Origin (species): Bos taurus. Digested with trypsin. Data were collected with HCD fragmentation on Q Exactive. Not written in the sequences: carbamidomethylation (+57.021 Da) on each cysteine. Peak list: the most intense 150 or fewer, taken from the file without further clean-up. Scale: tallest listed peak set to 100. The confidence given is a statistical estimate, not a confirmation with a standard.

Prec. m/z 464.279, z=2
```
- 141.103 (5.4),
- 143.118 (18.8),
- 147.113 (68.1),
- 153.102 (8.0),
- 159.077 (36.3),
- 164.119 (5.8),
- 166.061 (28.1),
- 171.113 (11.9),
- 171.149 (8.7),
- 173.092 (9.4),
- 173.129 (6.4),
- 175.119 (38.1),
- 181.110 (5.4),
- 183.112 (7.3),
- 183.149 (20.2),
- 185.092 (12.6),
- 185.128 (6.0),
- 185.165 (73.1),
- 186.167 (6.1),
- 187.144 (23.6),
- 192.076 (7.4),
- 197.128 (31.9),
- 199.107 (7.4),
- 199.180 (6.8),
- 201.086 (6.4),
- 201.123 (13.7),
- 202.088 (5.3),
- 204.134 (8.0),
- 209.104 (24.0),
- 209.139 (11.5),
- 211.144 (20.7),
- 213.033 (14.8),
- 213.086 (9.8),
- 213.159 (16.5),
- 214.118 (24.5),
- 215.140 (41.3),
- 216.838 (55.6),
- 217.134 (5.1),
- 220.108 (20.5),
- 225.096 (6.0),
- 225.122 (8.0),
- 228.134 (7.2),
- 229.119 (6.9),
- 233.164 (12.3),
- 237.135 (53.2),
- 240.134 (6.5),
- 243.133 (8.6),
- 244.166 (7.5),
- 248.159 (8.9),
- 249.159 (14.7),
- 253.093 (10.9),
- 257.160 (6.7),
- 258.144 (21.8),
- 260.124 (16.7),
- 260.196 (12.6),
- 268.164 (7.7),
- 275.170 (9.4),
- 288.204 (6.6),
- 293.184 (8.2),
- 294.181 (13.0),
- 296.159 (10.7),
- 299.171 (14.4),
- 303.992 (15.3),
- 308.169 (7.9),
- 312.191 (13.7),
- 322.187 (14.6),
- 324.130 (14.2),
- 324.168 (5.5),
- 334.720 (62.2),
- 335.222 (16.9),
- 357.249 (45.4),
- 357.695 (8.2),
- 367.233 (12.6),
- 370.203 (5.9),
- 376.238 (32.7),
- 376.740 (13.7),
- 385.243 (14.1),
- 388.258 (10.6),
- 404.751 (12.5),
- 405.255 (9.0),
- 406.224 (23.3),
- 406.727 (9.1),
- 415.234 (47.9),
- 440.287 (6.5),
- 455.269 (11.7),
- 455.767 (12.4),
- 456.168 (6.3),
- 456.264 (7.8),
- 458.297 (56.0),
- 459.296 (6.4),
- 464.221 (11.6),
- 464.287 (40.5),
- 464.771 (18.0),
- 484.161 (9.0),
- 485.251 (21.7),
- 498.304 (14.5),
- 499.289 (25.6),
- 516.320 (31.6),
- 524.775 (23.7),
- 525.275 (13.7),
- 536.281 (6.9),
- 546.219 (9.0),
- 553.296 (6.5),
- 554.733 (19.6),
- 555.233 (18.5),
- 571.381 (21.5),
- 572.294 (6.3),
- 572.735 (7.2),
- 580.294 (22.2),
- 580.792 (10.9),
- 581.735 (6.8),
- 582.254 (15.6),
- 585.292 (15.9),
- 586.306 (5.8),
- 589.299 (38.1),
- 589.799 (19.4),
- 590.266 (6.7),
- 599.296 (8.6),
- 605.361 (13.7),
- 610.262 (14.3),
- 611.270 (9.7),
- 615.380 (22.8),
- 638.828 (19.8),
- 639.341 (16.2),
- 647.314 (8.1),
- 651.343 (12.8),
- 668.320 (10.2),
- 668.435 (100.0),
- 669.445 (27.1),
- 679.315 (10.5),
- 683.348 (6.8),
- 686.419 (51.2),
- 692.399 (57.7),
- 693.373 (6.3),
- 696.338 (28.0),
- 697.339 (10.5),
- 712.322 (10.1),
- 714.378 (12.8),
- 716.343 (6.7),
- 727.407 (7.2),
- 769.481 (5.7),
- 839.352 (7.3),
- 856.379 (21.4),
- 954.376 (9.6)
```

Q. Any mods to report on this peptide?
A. No, there is none to report.

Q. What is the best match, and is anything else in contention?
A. TGTPITPLK - near certain, 99%

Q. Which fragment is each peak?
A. 147.113 is y(1) | 159.077 is b(2) | 260.124 is b(3) | 260.196 is y(2) | 294.181 is internal TPI-18 | 312.191 is internal TPI | 334.720 is y(6)(2+) | 335.222 is y(6)(2+) M+1 | 357.249 is y(3) | 376.238 is y(7)-18(2+) | 376.740 is y(7)-18(2+) M+1 | 385.243 is y(7)(2+) | 404.751 is y(8)-18(2+) | 405.255 is y(8)-18(2+) M+1 | 440.287 is y(4)-18 | 455.269 is precursor-18(2+) | 455.767 is precursor-17(2+) | 456.264 is precursor-17(2+) M+1 | 458.297 is y(4) | 459.296 is y(4) M+1 | 553.296 is b(6)-18 | 571.381 is y(5) | 668.435 is y(6) | 669.445 is y(6) M+1 | 769.481 is y(7)

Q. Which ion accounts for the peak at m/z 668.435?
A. The identity of the m/z 668.435 peak is y(6): the last 6 residues (PITPLK), charge 1+.